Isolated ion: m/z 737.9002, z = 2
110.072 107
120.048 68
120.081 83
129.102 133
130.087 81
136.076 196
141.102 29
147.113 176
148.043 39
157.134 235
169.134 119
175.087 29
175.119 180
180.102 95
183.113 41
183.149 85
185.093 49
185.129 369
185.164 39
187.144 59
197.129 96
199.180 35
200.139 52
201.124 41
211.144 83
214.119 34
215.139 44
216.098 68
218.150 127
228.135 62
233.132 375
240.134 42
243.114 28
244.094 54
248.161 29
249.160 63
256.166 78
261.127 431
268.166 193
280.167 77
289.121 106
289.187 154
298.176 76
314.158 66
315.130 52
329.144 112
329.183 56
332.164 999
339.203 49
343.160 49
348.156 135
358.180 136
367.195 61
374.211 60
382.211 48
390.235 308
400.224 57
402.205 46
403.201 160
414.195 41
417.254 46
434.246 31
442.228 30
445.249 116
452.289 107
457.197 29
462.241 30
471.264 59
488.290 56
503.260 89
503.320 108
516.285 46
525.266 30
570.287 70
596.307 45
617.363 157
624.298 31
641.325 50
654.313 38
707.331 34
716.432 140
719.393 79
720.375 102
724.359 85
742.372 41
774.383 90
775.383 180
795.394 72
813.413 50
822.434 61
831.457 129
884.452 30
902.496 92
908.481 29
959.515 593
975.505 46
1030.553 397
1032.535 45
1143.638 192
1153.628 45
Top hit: ALM[Oxidation]LAGADVNLTAAK (prob. 0.99)
Modified residues: oxidation on M3; Chemical formula: C63H111N17O21S; Precursor mass error: -0.2 ppm; Cleavages seen: 13 of 14; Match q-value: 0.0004; Protein: phospholipase A2 (LOC118272510, A0A9R0ESY8); Species: Spodoptera frugiperda; Measured neutral mass: 1473.786 Da
Fragment matches:
- y1-H2O, 129.102
- y1-NH3, 130.087
- y1, 147.113
- a2, 157.134
- b2, 185.129
- internal LT-CO, 187.144
- internal LT-H2O, 197.129
- y2-H2O, 200.139
- y2-NH3, 201.124
- internal VN, 214.119
- internal LT, 215.139
- y2, 218.150
- internal NL, 228.135
- internal LM[Oxidation]-CO, 233.132
- internal GAD, 244.094
- internal LM[Oxidation], 261.127
- b3-CH4SO, 268.166
- y3, 289.187
- internal AGAD, 315.130
- internal DVN, 329.144
- internal NLT, 329.183
- b3, 332.164
- internal GADV, 343.160
- internal LM[Oxidation]L, 374.211
- y4, 390.235
- a4, 417.254
- internal DVNL, 442.228
- b4, 445.249
- b5-CH4SO, 452.289
- a5, 488.290
- y5, 503.320
- b5, 516.285
- y6, 617.363
- y7, 716.432
- y8, 831.457
- y9, 902.496
- b10-CH4SO, 908.481
- y10, 959.515
- y11, 1030.553
- y12, 1143.638

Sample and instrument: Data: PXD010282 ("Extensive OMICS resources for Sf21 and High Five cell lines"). Species in the dataset: Spodoptera frugiperda and Trichoplusia ni. Cleaved with trypsin. Peaks come from MaxQuant's processed lists, in which most multiply charged fragments are given as 1+.